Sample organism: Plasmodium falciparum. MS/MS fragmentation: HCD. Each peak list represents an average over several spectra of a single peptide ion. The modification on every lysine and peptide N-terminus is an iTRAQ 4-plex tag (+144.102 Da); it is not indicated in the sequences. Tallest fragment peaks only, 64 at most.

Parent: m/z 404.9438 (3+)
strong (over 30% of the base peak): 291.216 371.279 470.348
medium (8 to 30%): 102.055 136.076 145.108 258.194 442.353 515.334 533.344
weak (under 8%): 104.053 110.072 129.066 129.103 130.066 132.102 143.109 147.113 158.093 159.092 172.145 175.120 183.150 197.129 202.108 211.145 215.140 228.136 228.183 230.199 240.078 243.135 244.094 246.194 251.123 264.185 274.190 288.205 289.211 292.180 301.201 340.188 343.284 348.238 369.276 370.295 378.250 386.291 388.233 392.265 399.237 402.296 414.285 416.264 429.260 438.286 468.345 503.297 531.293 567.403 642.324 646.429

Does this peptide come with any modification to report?
No, none to report.

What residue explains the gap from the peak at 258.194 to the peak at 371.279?
Spacing 113.085 -> leucine or isoleucine (L/I), residue mass 113.084.

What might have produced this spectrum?
- IIVPIEIK [very strong, 99%]

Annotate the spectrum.
102.06 (imm(E)) | 145.11 (tag ion) | 183.15 (int PI-28) | 197.13 (int VP) | 211.15 (int PI) | 215.14 (int IE-28) | 230.20 (a1) | 243.14 (int IE) | 258.19 (b1) | 274.19 (y1-17) | 291.22 (y1) | 340.19 (int PIE) | 343.28 (a2) | 371.28 (b2) | 386.29 (y2-18) | 442.35 (a3) | 470.35 (b3) | 515.33 (y3-18) | 533.34 (y3) | 567.40 (b4) | 646.43 (y4)

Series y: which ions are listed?
y1, y3 and y4.

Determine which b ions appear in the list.
b1, b2, b3 and b4.